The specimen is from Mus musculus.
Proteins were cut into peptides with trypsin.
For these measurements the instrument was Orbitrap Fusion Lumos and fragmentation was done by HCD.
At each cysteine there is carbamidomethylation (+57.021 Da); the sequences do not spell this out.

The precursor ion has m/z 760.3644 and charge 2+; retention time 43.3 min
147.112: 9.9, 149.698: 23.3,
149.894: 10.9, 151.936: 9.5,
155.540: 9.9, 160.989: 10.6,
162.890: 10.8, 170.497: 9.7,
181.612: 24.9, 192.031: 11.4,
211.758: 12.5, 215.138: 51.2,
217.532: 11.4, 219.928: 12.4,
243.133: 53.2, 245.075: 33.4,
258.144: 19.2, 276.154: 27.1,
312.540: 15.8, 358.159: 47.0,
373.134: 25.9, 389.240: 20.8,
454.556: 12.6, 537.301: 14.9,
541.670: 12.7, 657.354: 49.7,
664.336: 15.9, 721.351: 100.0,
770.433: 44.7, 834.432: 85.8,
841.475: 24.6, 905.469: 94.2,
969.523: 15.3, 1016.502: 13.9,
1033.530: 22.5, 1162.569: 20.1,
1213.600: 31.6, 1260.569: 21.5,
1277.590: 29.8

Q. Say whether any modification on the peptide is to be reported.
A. Yes. What should be reported: oxidation on M9 and deamidation on Q12.

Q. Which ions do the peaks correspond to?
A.
  147.11 y1
  276.15 y2
  389.24 y3
  664.34 y5
  721.35 y6
  834.43 y7
  905.47 y8
  1033.53 y9
  1162.57 y10
  1277.59 y11
  243.13 b2
  358.16 b3
  258.14 y2-H2O
  657.35 y6-CH4SO
  770.43 y7-CH4SO
  841.48 y8-CH4SO
  1016.50 y9-NH3
  1213.60 y11-CH4SO
  1260.57 y11-NH3
  215.14 a2
  245.08 ED internal
  373.13 DEQ internal

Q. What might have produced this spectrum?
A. IEDEQALGM[+15.9949]QLQ[+0.9840]K
Estimated confidence: 98%

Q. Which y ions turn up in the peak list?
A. y1, y2, y3, y5, y6, y7, y8, y9, y10 and y11.

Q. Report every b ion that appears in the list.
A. b2 and b3.

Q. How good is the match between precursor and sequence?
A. m/z calculated: 760.3691. Resulting error: -6.1 ppm.